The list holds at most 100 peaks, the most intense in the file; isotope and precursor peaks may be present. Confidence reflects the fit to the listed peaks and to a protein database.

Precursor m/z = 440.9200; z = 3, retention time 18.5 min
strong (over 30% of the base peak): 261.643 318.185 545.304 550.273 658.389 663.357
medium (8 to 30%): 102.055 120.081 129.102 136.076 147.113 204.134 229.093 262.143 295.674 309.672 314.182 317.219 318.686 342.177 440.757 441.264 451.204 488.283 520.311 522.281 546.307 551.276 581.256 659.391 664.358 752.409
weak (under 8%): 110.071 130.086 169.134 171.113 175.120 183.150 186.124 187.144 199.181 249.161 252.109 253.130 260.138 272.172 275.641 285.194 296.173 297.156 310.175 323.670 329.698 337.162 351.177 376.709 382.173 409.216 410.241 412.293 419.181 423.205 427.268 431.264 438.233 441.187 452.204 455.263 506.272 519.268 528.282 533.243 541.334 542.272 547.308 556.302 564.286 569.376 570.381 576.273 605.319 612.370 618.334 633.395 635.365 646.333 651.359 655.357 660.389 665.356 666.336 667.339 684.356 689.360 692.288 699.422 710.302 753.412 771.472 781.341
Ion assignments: 147.113 [y_1]; 204.134 [y_2]; 317.219 [y_3]; 431.264 [y_4]; 488.283 [y_5]; 545.304 [y_6]; 658.389 [y_7]; 329.698 [y_7^2]; 771.472 [y_8]; 337.162 [b_3]; 451.204 [b_4]; 550.273 [b_5]; 275.641 [b_5^2]; 663.357 [b_6]; 129.102 [y_1-H2O]; 130.086 [y_1-NH3]; 186.124 [y_2-H2O]; 528.282 [y_6-NH3]; 533.243 [b_5-NH3]; 646.333 [b_6-NH3]; 323.670 [b_6-NH3^2]; 522.281 [a_5]; 635.365 [a_6]; 171.113 [int(IG)]; 229.093 [int(GGN)]; 252.109 [int(HN)]; 342.177 [int(IGGN)]; 351.177 [int(HNV)]; 110.071 [immonium H]; 452.204 [b_4 M+1]; 546.307 [y_6 M+1]; 547.308 [y_6 M+2]; 551.276 [b_5 M+1]; 659.391 [y_7 M+1]; 660.389 [y_7 M+2]; 664.358 [b_6 M+1]; 665.356 [b_6 M+2]
Plausible peptides:
- AQHNVLIGGNIGK (firm, 99%)
Modifications: none; Calculated monoisotopic mass: 1319.7310 Da; Error: +5.4 ppm; Intensity explained: 57%; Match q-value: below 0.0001; Protein: Dihydroorotate dehydrogenase (quinone) (pyrD, F0RFZ9); Organism: Cellulophaga lytica; Measured neutral mass: 1319.738 Da

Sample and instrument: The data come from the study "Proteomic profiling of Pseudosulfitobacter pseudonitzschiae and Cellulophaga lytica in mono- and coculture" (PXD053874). Species in the dataset: Cellulophaga lytica and Pseudosulfitobacter pseudonitzschiae. Experimental condition: material: cells from agar colonies; medium: RMAR agar (1.2% agar). Enzymatic digestion was performed using trypsin. Spectra from Orbitrap Exploris 480, fragmentation method HCD.